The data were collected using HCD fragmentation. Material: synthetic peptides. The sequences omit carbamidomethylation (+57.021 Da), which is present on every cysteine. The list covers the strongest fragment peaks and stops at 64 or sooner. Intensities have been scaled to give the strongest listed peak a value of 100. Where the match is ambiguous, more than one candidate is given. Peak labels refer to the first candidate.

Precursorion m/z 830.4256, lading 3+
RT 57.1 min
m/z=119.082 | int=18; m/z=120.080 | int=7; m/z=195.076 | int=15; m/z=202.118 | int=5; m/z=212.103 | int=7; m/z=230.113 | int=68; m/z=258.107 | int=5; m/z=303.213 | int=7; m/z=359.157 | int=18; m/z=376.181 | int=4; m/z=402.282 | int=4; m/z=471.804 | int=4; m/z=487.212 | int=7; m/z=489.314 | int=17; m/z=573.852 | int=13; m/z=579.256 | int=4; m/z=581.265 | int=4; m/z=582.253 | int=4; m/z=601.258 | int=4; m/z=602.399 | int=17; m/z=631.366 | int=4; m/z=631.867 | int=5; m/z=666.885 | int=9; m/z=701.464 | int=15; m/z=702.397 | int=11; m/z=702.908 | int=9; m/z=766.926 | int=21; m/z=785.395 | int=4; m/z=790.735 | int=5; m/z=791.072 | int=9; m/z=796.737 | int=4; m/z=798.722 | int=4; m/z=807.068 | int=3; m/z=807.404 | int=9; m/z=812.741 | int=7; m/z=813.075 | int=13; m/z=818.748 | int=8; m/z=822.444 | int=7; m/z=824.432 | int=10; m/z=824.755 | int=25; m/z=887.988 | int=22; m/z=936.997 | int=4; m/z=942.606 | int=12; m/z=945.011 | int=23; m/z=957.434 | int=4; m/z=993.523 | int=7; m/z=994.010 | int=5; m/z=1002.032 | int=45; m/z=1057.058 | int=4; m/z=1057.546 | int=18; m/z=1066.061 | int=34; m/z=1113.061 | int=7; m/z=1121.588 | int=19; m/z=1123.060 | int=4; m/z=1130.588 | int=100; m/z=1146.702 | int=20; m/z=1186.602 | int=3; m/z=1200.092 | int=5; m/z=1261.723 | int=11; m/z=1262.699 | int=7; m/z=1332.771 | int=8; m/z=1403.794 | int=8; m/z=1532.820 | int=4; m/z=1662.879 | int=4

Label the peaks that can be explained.
y2 +RK 303.213, y3 +V 402.282, y4 +S 489.314, y5 +L 602.399, y6 +V 701.464, y8 +LQ 942.606, y8²⁺ 471.804, y10 +GF 1146.702, y10²⁺ 573.852, y11 +D 1261.723, y11²⁺ 631.366, y12 +A 1332.771, y12²⁺ 666.885, y13 +A 1403.794, y13²⁺ 702.397, y14²⁺ +E 766.926, y16²⁺ +LE 887.988, y17²⁺ +N 945.011, y18²⁺ +N 1002.032, y19²⁺ +Q 1066.061, y20²⁺ +E 1130.588, y21³⁺ +Q 796.737, b2 +TQ 230.113, b3 +E 359.157, b4 +Q 487.212, b5 +N 601.258, b8 +NLE 957.434, y15-H2O²⁺ 822.444, y18-NH3²⁺ 993.523, y19-H2O²⁺ 1057.058, y19-NH3²⁺ 1057.546, y20-H2O²⁺ 1121.588, b2-H2O 212.103, a2 202.118, precursor-H2O³⁺ 824.432, precursor-NH3³⁺ 824.755, int. QE 258.107, imm(F) 120.080, y11²⁺ iso1 631.867

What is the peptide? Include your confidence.
#1 TQEQNNLEEAADGFLQVLSVRK	99%